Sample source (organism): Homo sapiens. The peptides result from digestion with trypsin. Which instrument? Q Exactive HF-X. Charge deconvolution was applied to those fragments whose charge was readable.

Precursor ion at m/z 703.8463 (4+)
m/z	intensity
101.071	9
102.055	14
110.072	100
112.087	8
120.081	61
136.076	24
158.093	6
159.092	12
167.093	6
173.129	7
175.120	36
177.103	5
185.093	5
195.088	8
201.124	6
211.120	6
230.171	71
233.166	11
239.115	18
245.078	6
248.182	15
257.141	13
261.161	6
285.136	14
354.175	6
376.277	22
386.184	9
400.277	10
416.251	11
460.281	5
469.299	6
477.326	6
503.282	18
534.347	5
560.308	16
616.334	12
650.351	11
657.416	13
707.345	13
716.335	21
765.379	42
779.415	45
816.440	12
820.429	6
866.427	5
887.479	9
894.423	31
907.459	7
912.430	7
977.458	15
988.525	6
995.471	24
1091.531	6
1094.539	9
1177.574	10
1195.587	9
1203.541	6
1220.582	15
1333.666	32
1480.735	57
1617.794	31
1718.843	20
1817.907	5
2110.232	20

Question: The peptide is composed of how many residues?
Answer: Length: 21 residues.

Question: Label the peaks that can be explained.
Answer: 110.072 Imm-H; 230.171 whole tag; 120.081 Imm-F; 1480.735 y12; 765.379 b4; 175.120 y1; 1333.666 y11; 894.423 b5; 1617.794 y13; 995.471 b6; 136.076 Imm-Y; 716.335 y6; 1718.843 y14; 239.115 int. TH; 503.282 b2; 1220.582 y10; 977.458 b6-H2O; 285.136 int. HF; 102.055 Imm-E; 257.141 int. HF-CO; 159.092 Imm-W; 233.166 int. FI-CO; 416.251 b1; 650.351 b3; 1177.574 b8-H2O; 1195.587 b8; 386.184 int. THF; 101.071 Imm-Q; 1094.539 b7; 112.087 Imm-R-NH3; 173.129 int. TV-CO; 912.430 y8-NH3; 201.124 int. TV; 158.093 y1-NH3; 261.161 int. FI; 211.120 int. TH-CO; 245.078 int. DE; 866.427 a5; 1817.907 y15

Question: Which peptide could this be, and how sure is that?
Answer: [TMT6plex]-WSFDETVTHFIYQGRPNDTNR (0.99)